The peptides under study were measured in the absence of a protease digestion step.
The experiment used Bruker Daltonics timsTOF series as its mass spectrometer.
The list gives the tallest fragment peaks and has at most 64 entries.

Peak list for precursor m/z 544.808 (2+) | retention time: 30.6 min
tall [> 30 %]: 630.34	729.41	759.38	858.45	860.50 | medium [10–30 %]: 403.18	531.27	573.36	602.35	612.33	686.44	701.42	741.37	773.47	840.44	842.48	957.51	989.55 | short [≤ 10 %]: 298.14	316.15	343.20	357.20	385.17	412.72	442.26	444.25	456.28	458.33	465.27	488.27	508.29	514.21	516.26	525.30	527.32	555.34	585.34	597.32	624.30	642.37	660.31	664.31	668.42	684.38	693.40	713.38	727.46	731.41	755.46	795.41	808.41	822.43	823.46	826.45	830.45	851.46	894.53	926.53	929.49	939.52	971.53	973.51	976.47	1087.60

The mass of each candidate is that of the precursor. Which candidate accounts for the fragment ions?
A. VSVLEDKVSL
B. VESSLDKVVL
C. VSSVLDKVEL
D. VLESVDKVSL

B fits best.

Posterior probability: 99%
Labelled peaks: 298.14 b3-H2O; 316.15 b3; 343.20 int DKV; 385.17 b4-H2O; 403.18 b4; 442.26 int DKVV; 444.25 int SLDK; 456.28 int LDKV; 458.33 y4; 488.27 a5; 516.26 b5; 555.34 y5-H2O; 573.36 y5; 668.42 y6-H2O; 686.44 y6; 741.37 b7-H2O; 755.46 y7-H2O; 759.38 b7; 773.47 y7; 830.45 a8; 840.44 b8-H2O; 842.48 y8-H2O; 858.45 b8; 860.50 y8; 939.52 b9-H2O; 957.51 b9; 971.53 y9-H2O; 989.55 y9